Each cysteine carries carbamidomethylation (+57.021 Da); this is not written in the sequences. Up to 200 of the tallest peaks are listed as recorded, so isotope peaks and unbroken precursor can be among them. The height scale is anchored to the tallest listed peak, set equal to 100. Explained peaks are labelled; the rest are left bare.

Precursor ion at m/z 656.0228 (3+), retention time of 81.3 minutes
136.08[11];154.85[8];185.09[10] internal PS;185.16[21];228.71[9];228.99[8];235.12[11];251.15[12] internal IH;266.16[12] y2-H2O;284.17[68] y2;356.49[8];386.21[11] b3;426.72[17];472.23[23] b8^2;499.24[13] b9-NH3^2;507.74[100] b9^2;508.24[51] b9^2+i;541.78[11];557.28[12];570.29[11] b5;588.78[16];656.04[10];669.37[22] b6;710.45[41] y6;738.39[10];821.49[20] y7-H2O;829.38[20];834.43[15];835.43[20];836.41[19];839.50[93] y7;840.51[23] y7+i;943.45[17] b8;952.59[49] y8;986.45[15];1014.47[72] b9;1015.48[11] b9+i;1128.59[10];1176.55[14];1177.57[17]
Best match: TQRPSVCNAIESLLIHK
Conf.: 0.99
Modifications: only the fixed ones
Calculated monoisotopic mass: 1965.0466 Da
Share of listed intensity explained: 70%
Measured neutral mass: 1965.047 Da
Order not shown by the fragments: T1-R3, P4-S5, C7-N8, S12-I15, H16-K17

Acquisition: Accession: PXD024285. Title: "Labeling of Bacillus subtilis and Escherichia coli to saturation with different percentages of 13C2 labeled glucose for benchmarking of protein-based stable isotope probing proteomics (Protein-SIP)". The study covers Escherichia coli and Bacillus subtilis subsp. subtilis 6051-HGW. Cell pellets lysed in SDS/DTT buffer at 95 °C, FASP tryptic digestion; 400-800 ng peptides on C18 precolumn and 50 cm PepMap C18 column, 140 min gradient, Q Exactive Plus, MS1 resolution 70,000, data-dependent MS/MS. Recorded for this sample: strain: ATCC 6051; material: cells; medium: Bacillus minimal medium with glucose; treatment: glucose-2-13C labeling; dose: 0% 13C2 glucose (natural abundance). The protease here was trypsin. Acquired on Q Exactive Plus with HCD.